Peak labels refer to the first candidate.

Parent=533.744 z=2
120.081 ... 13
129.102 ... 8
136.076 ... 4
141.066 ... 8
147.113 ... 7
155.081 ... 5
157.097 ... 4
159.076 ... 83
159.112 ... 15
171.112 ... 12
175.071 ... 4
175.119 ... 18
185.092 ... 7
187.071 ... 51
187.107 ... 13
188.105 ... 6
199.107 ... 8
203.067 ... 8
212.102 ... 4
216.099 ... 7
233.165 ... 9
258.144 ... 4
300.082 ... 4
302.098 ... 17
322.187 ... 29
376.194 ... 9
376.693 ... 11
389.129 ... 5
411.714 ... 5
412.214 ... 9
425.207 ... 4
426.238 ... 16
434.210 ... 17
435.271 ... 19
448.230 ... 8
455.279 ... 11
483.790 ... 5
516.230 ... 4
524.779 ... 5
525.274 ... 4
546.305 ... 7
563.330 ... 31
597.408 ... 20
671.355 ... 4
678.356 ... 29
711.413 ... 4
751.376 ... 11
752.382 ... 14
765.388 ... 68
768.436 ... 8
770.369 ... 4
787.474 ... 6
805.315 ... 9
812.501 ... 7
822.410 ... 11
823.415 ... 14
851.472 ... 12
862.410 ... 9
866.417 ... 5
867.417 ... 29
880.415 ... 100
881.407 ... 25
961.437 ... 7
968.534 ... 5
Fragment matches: Imm-F (120.081), a2 (159.076), internal DS-CO (175.071), y1 (175.119), b2 (187.071), internal DS (203.067), b3 (302.098), y2 (322.187), b4 (389.129), y3 (435.271), y4-NH3 (546.305), y4 (563.330), y5 (678.356), y6 (765.388), y7-H2O (862.410), y7 (880.415), y7 isotope (881.407)
Assignment: DADSDQLFR
Confidence: 0.99
Mods: none; Theoretical neutral mass: 1065.4727 Da; Share of listed intensity explained: 56%; Bonds covered: 7 of 8; Termini: one end was not made by the enzyme; Residues the ladder does not order: D1-A2

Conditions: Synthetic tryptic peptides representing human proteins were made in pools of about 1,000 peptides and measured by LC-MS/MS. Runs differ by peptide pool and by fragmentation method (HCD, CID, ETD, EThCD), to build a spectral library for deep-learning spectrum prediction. Conditions of this sample: run type: standard; material: synthetic tryptic peptide pool. The measurements used Orbitrap Fusion ETD as the mass spectrometer and HCD for fragmentation. The sample consists of synthetic peptides.